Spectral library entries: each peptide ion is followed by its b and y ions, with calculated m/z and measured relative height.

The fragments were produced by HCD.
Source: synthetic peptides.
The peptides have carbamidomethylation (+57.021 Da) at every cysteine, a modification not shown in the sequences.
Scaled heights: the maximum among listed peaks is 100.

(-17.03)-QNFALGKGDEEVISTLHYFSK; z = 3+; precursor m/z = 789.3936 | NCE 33
1624.785 (2) = y14
1384.674 (2) = b13
1271.590 (19) = b12
1194.652 (8) = y10
1172.522 (38) = b11
1095.583 (43) = y9
1043.479 (15) = b10
997.515 (5) = y18 2+
982.499 (81) = y8
961.997 (5) = y17 2+
914.437 (12) = b9
911.952 (3) = b17 2+
905.455 (14) = y16 2+
895.467 (25) = y7
876.944 (4) = y15 2+
799.410 (3) = b8
794.420 (22) = y6
681.336 (44) = y5
636.299 (4) = b12 2+
614.293 (9) = b6
597.830 (3) = y10 2+
586.765 (3) = b11 2+
557.272 (23) = b5
548.295 (12) = y9 2+
544.277 (36) = y4
491.753 (24) = y8 2+
444.188 (100) = b4
397.713 (4) = y6 2+
381.213 (21) = y3
373.151 (90) = b3
341.171 (8) = y5 2+
234.145 (24) = y2
226.082 (4) = b2
147.113 (17) = y1

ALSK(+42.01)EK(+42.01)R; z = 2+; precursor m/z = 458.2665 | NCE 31
844.489 (3) = y6
731.405 (100) = y5
644.373 (17) = y4
474.267 (26) = y3
422.748 (4) = y6 2+
366.206 (12) = y5 2+
345.224 (13) = y2
322.690 (7) = y4 2+
272.160 (2) = b3
185.128 (15) = b2
175.119 (7) = y1

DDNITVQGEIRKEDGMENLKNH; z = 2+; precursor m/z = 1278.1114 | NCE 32
1613.777 (13) = b14
1241.612 (7) = b11
1220.598 (33) = y21 2+
1200.577 (89) = b21 2+
1163.084 (69) = y20 2+
1143.555 (80) = b20 2+
1079.508 (18) = b19 2+
1057.473 (16) = y9
1049.521 (29) = y18 2+
1022.966 (20) = b18 2+
998.997 (13) = y17 2+
949.463 (13) = y16 2+
942.446 (80) = y8
885.425 (9) = y7
792.402 (7) = y13 2+
754.384 (9) = y6
658.304 (11) = b6
625.342 (24) = y5
559.236 (29) = b5
511.299 (20) = y4
458.188 (22) = b4
398.215 (51) = y3
345.104 (60) = b3
270.120 (100) = y2
231.061 (7) = b2
156.077 (42) = y1

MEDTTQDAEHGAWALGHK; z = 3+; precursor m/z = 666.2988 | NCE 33
1291.618 (20) = y12
1176.591 (18) = y11
1105.554 (21) = y10
976.511 (51) = y9
933.424 (44) = y17 2+
868.903 (100) = y16 2+
839.452 (67) = y8
811.390 (46) = y15 2+
782.431 (13) = y7
760.866 (66) = y14 2+
711.394 (28) = y6
710.342 (22) = y13 2+
646.313 (29) = y12 2+
588.799 (21) = y11 2+
525.314 (24) = y5
488.759 (32) = y9 2+
477.165 (5) = b4
454.277 (21) = y4
376.117 (26) = b3
341.193 (45) = y3
284.172 (26) = y2
261.090 (78) = b2
147.113 (23) = y1

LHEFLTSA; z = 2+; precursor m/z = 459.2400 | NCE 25
828.425 (11) = b7
741.393 (44) = b6
640.345 (50) = b5
527.261 (21) = b4
380.193 (15) = b3
371.200 (7) = b6 2+
278.135 (13) = y3
251.150 (11) = b2
177.087 (100) = y2

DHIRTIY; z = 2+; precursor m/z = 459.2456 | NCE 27
736.410 (24) = b6
665.398 (100) = y5
623.326 (23) = b5
552.314 (37) = y4
522.278 (6) = b4
401.732 (47) = y6 2+
368.709 (45) = b6 2+
366.177 (11) = b3
333.203 (2) = y5 2+
312.167 (35) = b5 2+
295.165 (3) = y2
261.643 (4) = b4 2+
253.093 (74) = b2
182.081 (28) = y1

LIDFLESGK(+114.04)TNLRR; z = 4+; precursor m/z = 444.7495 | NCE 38
775.408 (16) = y12 2+
723.385 (3) = b12 2+
717.894 (16) = y11 2+
659.395 (3) = y5
644.360 (63) = y10 2+
587.818 (77) = y9 2+
523.297 (100) = y8 2+
489.271 (6) = b4
479.781 (19) = y7 2+
451.270 (9) = y6 2+
342.202 (32) = b3
330.201 (4) = y5 2+
301.182 (2) = y6 3+
227.175 (18) = b2
175.119 (37) = y1

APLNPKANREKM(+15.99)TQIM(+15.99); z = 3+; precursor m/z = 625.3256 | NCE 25
854.962 (75) = b15 2+
853.440 (50) = y14 2+
798.420 (50) = b14 2+
796.898 (50) = y13 2+
739.876 (75) = y12 2+
396.224 (50) = b4
279.137 (25) = y2
169.097 (25) = b2
166.053 (100) = y1

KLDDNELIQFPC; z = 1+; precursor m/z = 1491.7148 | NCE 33
1313.674 (2) = b11
1216.621 (52) = b10
1069.552 (57) = b9
941.494 (97) = b8
906.439 (5) = y7
828.410 (100) = b7
715.326 (49) = b6
586.283 (10) = b5
551.228 (7) = y4
423.170 (18) = y3
276.101 (60) = y2
242.186 (4) = b2
179.048 (6) = y1

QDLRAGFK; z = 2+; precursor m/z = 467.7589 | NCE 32
806.452 (55) = y7
788.405 (71) = b7
691.425 (54) = y6
641.337 (43) = b6
584.315 (5) = b5
578.341 (22) = y5
513.278 (23) = b4
422.240 (17) = y4
403.730 (16) = y7 2+
351.203 (8) = y3
346.216 (100) = y6 2+
321.172 (2) = b6 2+
294.181 (14) = y2
244.093 (22) = b2
147.113 (72) = y1